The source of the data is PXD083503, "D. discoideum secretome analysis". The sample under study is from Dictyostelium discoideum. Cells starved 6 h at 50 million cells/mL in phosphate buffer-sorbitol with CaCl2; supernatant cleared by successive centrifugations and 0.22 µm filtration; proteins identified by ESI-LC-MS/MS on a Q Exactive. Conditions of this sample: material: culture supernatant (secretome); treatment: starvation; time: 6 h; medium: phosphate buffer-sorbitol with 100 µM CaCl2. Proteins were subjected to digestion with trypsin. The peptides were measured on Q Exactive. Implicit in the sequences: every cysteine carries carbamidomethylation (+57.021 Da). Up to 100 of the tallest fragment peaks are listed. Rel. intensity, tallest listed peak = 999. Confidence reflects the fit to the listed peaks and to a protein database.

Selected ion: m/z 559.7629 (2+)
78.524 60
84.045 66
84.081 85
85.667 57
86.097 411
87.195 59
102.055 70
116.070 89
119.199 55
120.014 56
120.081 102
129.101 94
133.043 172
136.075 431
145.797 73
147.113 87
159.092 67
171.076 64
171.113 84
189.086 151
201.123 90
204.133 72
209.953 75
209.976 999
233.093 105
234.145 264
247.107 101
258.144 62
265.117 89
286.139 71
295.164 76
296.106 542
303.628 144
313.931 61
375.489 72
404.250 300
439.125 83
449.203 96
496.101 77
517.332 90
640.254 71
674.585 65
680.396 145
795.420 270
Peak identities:
84.08  Imm-K-NH3
86.10  Imm-L/I
129.10  y(1)-H2O
133.04  a(1)
136.08  Imm-Y
147.11  y(1)
171.11  internal-LG
201.12  internal-LS
234.15  y(2)
258.14  internal-GLS
296.11  a(2)
404.25  y(4)
439.13  b(3)
449.20  internal-DYLG
517.33  y(5)
680.40  y(6)
795.42  y(7)
Putative peptide: CYDYLGLSK - high
PTMs: only the fixed ones
Explained intensity: 52%
Organism: Dictyostelium discoideum
Measured neutral mass: 1117.511 Da